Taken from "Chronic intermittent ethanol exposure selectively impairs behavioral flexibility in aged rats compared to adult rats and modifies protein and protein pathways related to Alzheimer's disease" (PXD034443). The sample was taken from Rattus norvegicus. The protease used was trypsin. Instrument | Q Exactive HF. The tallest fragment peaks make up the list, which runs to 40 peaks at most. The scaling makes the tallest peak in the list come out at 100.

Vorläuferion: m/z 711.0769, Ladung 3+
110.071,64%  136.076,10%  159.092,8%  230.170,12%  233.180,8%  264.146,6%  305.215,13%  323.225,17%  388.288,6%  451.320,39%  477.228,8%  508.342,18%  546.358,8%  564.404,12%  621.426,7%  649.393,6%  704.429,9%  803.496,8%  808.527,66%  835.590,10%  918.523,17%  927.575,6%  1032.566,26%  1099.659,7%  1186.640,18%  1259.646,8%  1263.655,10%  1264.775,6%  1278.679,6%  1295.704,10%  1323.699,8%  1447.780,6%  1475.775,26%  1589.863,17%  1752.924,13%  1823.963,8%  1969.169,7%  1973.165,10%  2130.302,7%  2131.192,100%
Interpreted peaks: y1 +K[TMTpro] = 451.320, y2 +I = 564.404, y4 +PF = 808.527, y7 +PGH = 1099.659, b2 +[TMTpro]-IQ = 546.358, b4 +TG = 704.429, b5 +V = 803.496, b6 +D = 918.523, b7 +N = 1032.566, b9 +PG = 1186.640, b10 +H = 1323.699, a10 = 1295.704, immonium H = 110.071, cleaved tag = 305.215
Peptide candidates:
#1 [TMTpro]-IQTGVDNPGHPFIK[TMTpro], confident
Mods: a TMTpro tag on the N-terminus and a TMTpro tag on K14
Theoretical neutral mass: 2130.2083 Da
Precursor error: +0.3 ppm
Cleavages seen: 9 of 13
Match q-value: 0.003
Order taken from the database: I1-Q2, T3-G4, P8-G9, P11-F12